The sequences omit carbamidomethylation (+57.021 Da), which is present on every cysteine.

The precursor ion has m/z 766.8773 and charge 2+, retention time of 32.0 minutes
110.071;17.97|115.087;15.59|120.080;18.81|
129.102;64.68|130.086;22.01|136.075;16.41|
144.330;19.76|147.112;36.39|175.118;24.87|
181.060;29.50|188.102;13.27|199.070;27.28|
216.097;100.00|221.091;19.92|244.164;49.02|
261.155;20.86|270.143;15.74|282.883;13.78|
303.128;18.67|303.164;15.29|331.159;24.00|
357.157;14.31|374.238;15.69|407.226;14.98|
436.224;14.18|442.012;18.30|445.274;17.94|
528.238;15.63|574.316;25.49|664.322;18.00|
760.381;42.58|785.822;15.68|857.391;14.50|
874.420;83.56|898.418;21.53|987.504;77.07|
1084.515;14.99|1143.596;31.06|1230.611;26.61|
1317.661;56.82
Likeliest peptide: SQSSGVINGEEAQVK [good, 90%]
PTMs: none; Chemical formula: C62H105N19O26; Monoisotopic mass: 1531.7478 Da; Explained intensity: 61%; Bond coverage: 10 of 14; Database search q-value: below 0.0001; Protein match: Cingulin b (cgnb, A0A671UQ60); Position in protein: 385-399; Residues the ladder does not order: S1-Q2, G5-V6, G9-E10, Q13-V14
Matched peaks:
110.071;17.97 "unknown"|115.087;15.59 "unknown"|120.080;18.81 "unknown"|
129.102;64.68 "y1-H2O+"|130.086;22.01 "y1-NH3+"|136.075;16.41 "unknown"|
144.330;19.76 "unknown"|147.112;36.39 "y1+"|175.118;24.87 "unknown"|
181.060;29.50 "unknown"|188.102;13.27 "a2+"|199.070;27.28 "b2-NH3+"|
216.097;100.00 "b2+"|221.091;19.92 "unknown"|244.164;49.02 "unknown"|
261.155;20.86 "unknown"|270.143;15.74 "unknown"|282.883;13.78 "unknown"|
303.128;18.67 "b3+"|303.164;15.29 "unknown"|331.159;24.00 "internal SSGV"|
357.157;14.31 "unknown"|374.238;15.69 "y3+"|407.226;14.98 "unknown"|
436.224;14.18 "unknown"|442.012;18.30 "unknown"|445.274;17.94 "y4+"|
528.238;15.63 "b6-H2O+"|574.316;25.49 "y5+"|664.322;18.00 "unknown"|
760.381;42.58 "y7+"|785.822;15.68 "unknown"|857.391;14.50 "y8-NH3+"|
874.420;83.56 "y8+"|898.418;21.53 "unknown"|987.504;77.07 "y9+"|
1084.515;14.99 "unknown"|1143.596;31.06 "y11+"|1230.611;26.61 "unknown"|
1317.661;56.82 "y13+"

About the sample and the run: In terms of species, the sample is from Sparus aurata. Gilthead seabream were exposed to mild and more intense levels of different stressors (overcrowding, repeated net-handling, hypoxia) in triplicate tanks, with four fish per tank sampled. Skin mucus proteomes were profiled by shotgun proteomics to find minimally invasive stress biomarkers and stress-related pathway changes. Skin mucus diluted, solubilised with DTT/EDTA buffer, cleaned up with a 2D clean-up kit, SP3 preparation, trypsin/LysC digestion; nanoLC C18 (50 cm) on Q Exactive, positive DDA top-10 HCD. Experimental condition: material: skin mucus; treatment: hypoxia. The protease used was trypsin. Mass spectrometer used: Q Exactive.